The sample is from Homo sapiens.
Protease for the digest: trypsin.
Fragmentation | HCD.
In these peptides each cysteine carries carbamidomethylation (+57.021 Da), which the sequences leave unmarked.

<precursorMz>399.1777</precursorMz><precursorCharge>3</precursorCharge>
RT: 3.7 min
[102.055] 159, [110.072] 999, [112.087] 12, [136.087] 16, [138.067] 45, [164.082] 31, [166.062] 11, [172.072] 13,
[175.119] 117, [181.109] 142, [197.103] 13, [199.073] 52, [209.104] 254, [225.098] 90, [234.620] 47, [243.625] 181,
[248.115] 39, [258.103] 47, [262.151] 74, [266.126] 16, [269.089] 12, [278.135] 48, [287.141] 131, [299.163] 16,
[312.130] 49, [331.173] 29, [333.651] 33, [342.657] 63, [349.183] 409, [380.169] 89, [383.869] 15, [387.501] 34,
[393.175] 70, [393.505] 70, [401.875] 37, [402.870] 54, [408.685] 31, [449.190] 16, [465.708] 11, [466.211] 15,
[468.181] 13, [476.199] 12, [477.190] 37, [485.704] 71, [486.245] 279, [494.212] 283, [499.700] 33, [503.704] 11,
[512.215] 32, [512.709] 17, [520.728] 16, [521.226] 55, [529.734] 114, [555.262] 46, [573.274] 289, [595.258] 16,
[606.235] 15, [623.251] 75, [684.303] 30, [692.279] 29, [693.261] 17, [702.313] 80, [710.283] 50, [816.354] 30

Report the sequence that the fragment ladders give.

The neutral mass calculated from the precursor m/z 399.1777 and charge 3+ is 1194.511 Da.

We read the y series from the C-terminus, starting from water plus a proton (19.018):
y1 175.119: +156.101 = R
y2 262.151: +87.032 = S
y3 349.183: +87.032 = S
y4 486.245: +137.062 = H
y5 573.274: +87.029 = S
y6 702.313: +129.039 = E
y7 816.354: +114.041 = N
MH+ minus the last y ion: 379.16 = unidentified residues

b ladder as read from the N-terminus, with a proton (1.007) as the base:
b2 209.104: +208.097 = a gap, perhaps A + H
b3 266.126: +57.022 = G
b4 380.169: +114.043 = N
b5 494.212: +114.043 = N
b6 623.251: +129.039 = E
b7 710.283: +87.032 = S

So far the sequence reads {208.097}GNNESHSSR, with masses in place of the unread parts.

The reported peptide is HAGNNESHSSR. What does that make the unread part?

HA weighs 208.096, for the gap of 208.097.
Calculated mass 1194.513 Da; observed 1194.511 Da.

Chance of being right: 0.99
Annotated peaks: 175.119 -> y1, 262.151 -> y2, 349.183 -> y3, 486.245 -> y4, 243.625 -> y4^2, 573.274 -> y5, 287.141 -> y5^2, 702.313 -> y6, 816.354 -> y7, 408.685 -> y7^2, 465.708 -> y8^2, 529.734 -> y10^2, 209.104 -> b2, 266.126 -> b3, 380.169 -> b4, 494.212 -> b5, 623.251 -> b6, 312.130 -> b6^2, 710.283 -> b7, 331.173 -> y3-18, 234.620 -> y4-18^2, 555.262 -> y5-18, 278.135 -> y5-18^2, 684.303 -> y6-18, 342.657 -> y6-18^2, 485.704 -> y9-17^2, 520.728 -> y10-18^2, 521.226 -> y10-17^2, 248.115 -> b3-18, 476.199 -> b5-18, 477.190 -> b5-17, 606.235 -> b6-17, 692.279 -> b7-18, 693.261 -> b7-17, 181.109 -> a2, 595.258 -> a6, 393.175 -> parent-18^3, 393.505 -> parent-17^3, 172.072 -> internal GN, 197.103 -> internal SH-28, 225.098 -> internal SH, 468.181 -> internal NESH, 102.055 -> immonium E, 110.072 -> immonium H, 112.087 -> immonium R-17